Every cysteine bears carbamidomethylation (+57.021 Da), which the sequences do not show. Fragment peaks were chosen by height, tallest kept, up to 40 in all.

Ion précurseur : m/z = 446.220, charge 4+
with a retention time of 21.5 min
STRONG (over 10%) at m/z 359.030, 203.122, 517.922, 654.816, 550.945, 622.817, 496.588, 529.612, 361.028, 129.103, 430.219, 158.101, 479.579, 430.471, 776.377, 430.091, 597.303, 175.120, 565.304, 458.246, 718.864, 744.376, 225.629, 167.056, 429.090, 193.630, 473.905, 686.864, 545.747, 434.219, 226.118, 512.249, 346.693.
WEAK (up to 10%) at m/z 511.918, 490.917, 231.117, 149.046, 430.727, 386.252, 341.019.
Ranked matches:
1. MVDKDTERDIEM[+15.9949]KR [very strong, 99%]
Modifications: oxidation on M12; Molecular formula: C71H124N22O27S2; Matched intensity: 55%; Neutral mass: 1780.851 Da; Residues the ladder does not order: T6-D9, I10-E11, M12-K13
Peak labels: y1 (175.120); y3^2 (225.629); y5^2 (346.693); y9^2 (597.303); y10^2 (654.816); y11^2 (718.864); y11^3 (479.579); y12^2 (776.377); y12^3 (517.922); y13^3 (550.945); b2 (231.117); b9^2 (545.747); y3-CH4SO (386.252); y3-CH4SO^2 (193.630); y9-CH4SO^2 (565.304); y10-CH4SO^2 (622.817); y11-CH4SO^2 (686.864); y12-CH4SO^2 (744.376); a2 (203.122); precursor-CH4SO^4 (430.219); precursor-CH4SO^4 iso1 (430.471)

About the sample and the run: Organism(s): Homo sapiens. The peptides come from proteins digested with trypsin. The fragmentation method was HCD.